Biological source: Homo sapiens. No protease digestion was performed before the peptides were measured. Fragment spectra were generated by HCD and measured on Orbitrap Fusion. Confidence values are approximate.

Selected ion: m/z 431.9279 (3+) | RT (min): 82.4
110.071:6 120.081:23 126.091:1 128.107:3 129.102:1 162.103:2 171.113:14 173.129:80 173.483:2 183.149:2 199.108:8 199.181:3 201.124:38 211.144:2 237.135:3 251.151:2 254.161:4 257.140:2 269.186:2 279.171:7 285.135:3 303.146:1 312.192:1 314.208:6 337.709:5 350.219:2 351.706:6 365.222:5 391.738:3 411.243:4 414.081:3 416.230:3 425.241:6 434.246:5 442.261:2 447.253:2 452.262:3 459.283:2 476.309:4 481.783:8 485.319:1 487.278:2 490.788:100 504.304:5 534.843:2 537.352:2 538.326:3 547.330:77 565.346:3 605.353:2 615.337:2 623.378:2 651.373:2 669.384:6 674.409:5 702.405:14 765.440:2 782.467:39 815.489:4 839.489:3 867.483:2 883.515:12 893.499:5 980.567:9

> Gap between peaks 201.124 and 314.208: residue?
The interval measures 113.084 and matches leucine or isoleucine (L/I), residue mass 113.084.

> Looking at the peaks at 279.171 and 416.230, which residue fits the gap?
It works out to 137.059, which fits histidine (H) (residue mass 137.059).

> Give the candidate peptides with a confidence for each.
SLIPTPRLHFL [very high]

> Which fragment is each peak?
110.07 H immonium
120.08 F immonium
171.11 int(PT-CO)
173.13 a(2)
183.15 int(IP-CO)
199.11 int(PT)
201.12 b(2)
211.14 int(IP)
251.15 int(LH)
254.16 int(PR)
257.14 int(HF-CO)
279.17 y(2)
285.14 int(HF)
312.19 int(IPT)
314.21 b(3)
365.22 y(9)^3
391.74 y(6)^2
416.23 y(3)
442.26 y(7)^2
452.26 int(PTPR)
481.78 y(8)-H2O^2
490.79 y(8)^2
504.30 int(PRLH)
538.33 y(9)-H2O^2
547.33 y(9)^2
565.35 int(PTPRL)
651.37 int(PRLHF)
702.41 int(PTPRLH)
765.44 y(6)-NH3
782.47 y(6)
883.52 y(7)
980.57 y(8)